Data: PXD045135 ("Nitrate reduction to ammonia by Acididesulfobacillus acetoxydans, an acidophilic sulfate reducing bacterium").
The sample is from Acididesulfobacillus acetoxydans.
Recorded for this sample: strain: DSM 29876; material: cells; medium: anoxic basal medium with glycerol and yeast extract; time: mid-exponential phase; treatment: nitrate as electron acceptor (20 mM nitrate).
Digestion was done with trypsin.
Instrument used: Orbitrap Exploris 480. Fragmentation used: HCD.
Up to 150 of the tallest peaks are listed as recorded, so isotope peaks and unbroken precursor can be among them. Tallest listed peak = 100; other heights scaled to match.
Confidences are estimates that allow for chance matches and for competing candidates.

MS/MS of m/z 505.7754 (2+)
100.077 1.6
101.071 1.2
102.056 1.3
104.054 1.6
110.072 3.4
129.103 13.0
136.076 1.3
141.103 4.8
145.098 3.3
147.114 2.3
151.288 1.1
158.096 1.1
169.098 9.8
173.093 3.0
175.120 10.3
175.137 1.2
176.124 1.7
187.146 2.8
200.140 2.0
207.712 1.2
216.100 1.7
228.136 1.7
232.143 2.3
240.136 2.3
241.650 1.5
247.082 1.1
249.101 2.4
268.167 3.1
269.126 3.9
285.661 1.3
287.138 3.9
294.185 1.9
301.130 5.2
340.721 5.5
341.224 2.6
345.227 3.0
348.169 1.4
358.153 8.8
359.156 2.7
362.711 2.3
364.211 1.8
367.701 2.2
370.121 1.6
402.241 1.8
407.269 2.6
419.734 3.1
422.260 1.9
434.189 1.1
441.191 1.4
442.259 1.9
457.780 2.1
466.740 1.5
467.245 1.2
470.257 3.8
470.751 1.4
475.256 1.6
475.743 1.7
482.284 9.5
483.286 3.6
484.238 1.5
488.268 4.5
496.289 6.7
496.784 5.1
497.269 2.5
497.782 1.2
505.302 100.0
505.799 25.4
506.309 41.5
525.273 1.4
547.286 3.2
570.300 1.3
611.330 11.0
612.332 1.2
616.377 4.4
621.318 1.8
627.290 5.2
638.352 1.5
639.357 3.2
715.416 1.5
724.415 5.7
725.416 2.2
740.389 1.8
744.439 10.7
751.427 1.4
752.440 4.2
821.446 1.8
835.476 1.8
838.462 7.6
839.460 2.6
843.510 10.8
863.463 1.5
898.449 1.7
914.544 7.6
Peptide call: ATNLEHLGR (prob. 0.99)
Formula: C42H71N15O14; Theoretical neutral mass: 1009.5305 Da; Intensity explained: 21%; Bond coverage: 8 of 8; Observed mass: 1009.536 Da; Order not fixed by the main ion series: none
Marked peaks:
- 102.06: Imm-E
- 110.07: Imm-H
- 145.10: a2
- 158.10: y1-NH3
- 173.09: b2
- 175.12: y1
- 176.12: y1 M+1
- 232.14: y2
- 241.65: y4^2
- 269.13: b3-H2O
- 287.14: b3
- 345.23: y3
- 362.71: y6^2
- 419.73: y7^2
- 470.26: y8^2
- 482.28: y4
- 483.29: y4 M+1
- 497.27: precursor-NH3^2
- 611.33: y5
- 612.33: y5 M+1
- 724.42: y6
- 725.42: y6 M+1
- 838.46: y7
- 839.46: y7 M+1